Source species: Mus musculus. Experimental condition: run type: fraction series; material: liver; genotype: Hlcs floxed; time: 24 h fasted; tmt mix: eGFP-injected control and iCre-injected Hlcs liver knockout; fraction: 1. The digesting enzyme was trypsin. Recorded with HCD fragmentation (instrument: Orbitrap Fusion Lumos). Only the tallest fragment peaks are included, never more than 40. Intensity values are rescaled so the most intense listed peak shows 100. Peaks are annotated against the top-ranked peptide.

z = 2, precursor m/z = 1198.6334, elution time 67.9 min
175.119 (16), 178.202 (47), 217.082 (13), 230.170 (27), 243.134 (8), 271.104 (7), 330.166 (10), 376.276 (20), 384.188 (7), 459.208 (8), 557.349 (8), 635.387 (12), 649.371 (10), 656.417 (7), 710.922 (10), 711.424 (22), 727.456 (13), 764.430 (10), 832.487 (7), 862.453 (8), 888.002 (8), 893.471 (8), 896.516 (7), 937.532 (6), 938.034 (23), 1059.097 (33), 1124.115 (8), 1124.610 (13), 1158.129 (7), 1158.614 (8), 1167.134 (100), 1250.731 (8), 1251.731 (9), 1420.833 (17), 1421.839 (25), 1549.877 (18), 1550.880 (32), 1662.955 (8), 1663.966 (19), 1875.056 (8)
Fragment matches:
* 175.119 = y1 +R
* 635.387 = y5
* 764.430 = y6 +E
* 893.471 = y7 +E
* 1250.731 = y8 +K(+229.16)
* 1420.833 = y10 +GL
* 710.922 = y10++
* 1549.877 = y11 +E
* 1662.955 = y12 +I
* 217.082 = b2 +TD
* 330.166 = b3 +L
* 459.208 = b4 +E
* 230.170 = cleaved tag
* 1251.731 = y8 13C
* 1421.839 = y10 13C
* 1550.880 = y11 13C
Leading candidate: TDLEM(+15.99)QIEGLK(+229.16)EELAYLR
Conf.: high, 99%
Modified residues: oxidation on M5 and a TMT 6/10/11-plex tag on K11
Chemical formula: C102[13C]4H175N24[15N]O35S
Source protein: Keratin, type I cytoskeletal 16 (KRT16, P08779)
Protein positions: 235-252